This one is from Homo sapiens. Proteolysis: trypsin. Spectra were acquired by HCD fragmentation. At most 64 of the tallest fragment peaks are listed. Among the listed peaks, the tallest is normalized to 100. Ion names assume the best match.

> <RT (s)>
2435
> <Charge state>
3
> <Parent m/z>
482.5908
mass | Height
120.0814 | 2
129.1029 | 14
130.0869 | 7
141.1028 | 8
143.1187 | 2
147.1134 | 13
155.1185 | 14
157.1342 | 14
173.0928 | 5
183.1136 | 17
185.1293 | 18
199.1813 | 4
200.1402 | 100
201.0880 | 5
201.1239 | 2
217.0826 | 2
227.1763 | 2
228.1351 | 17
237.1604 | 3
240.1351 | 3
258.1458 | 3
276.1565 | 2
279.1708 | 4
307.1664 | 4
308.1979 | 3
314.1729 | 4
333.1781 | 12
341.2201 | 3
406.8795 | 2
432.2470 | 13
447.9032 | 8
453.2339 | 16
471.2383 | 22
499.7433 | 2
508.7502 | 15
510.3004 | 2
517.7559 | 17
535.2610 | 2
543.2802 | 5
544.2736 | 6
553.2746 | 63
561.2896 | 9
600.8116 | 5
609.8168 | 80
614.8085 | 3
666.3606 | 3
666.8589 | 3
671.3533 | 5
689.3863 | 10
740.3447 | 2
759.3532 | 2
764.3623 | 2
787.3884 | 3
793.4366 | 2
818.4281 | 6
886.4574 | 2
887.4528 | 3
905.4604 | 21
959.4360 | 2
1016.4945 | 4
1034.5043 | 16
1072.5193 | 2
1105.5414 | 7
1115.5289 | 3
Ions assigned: 200.1402 a2, 609.8168 y11^2, 553.2746 y10^2, 905.4604 y8, 185.1293 int(LA), 517.7559 y9^2, 228.1351 b2, 453.2339 y8^2, 1034.5043 y9, 508.7502 y9-H2O^2, 129.1029 y1-H2O, 157.1342 int(LA-CO), 432.2470 y4, 147.1134 y1, 333.1781 y3, 689.3863 y6, 561.2896 y5, 130.0869 y1-NH3, 1105.5414 y10, 818.4281 y7, 544.2736 y10-H2O^2, 201.0880 int(AE), 600.8116 y11-H2O^2, 543.2802 y5-H2O, 173.0928 int(AE-CO), 1016.4945 y9-H2O, 199.1813 int(IL-CO), 314.1729 int(LAE), 666.8589 y12^2 isotope, 258.1458 y2-H2O, 341.2201 b3, 887.4528 y8-H2O, 666.3606 y12^2, 740.3447 b7-NH3, 227.1763 int(IL), 406.8795 y11^3, 276.1565 y2, 217.0826 int(ES)
Peptide call: NILAESQ[Deamidated]KEVGEK (99%)
Mods: deamidation on Q7
Formula: C61H104N16O24
Theoretical neutral mass: 1444.7409 Da
Cleavages seen: 12 of 12
Protein match: Myosin light chain kinase 2, skeletal/cardiac muscle (MYLK2, Q9H1R3)
Protein's organism: Homo sapiens
Measured neutral mass: 1444.751 Da
Order taken from the database: none